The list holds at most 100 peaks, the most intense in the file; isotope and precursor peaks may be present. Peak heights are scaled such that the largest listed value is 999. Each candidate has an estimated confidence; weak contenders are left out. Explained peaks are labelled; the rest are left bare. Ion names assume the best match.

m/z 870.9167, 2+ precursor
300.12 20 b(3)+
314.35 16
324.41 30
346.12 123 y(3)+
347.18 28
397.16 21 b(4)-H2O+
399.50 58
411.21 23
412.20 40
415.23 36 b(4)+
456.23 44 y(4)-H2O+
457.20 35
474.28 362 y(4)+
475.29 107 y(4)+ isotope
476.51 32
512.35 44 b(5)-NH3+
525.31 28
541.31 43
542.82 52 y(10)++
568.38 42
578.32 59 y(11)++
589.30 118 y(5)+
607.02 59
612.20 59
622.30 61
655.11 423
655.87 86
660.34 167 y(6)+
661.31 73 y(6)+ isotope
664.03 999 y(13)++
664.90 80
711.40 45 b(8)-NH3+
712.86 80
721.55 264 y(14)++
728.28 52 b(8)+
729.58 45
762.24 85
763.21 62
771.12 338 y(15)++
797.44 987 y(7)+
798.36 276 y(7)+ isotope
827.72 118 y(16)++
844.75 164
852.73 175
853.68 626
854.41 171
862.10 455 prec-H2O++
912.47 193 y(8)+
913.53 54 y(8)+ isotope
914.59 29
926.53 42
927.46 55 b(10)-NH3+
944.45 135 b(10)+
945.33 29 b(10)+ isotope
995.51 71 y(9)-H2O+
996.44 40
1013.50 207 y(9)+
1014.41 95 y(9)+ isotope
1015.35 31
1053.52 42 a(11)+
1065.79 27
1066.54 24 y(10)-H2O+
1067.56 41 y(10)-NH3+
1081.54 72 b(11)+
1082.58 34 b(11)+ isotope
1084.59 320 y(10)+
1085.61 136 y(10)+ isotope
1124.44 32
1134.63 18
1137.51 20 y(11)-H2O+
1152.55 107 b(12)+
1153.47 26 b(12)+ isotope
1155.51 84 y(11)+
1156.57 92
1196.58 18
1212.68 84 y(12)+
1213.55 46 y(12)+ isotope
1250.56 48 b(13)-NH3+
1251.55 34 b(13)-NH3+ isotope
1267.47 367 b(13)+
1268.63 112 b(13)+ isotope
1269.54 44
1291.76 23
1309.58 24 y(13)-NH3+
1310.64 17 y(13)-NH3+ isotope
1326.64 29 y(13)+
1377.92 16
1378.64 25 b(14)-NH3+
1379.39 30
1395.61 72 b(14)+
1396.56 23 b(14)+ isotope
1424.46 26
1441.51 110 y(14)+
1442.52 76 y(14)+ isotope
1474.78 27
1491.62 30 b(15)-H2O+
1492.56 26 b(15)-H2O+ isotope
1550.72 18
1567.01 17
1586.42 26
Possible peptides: {"SLVDNGAATDHADKNGR": 0.99}
Modified residues: none
Molecular formula: C69H113N25O28
Error: +0.1 ppm
Bonds covered: 14 of 16
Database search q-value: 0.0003
Species: Homo sapiens
Residues the ladder does not order: N15-R17

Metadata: The sample is from Homo sapiens. Sample conditions: strain: MCF-7; material: cells; extract: immunoprecipitate, in-gel trypsin digest. Digestion protease: trypsin. Fragment tolerance: 0.5 m/z.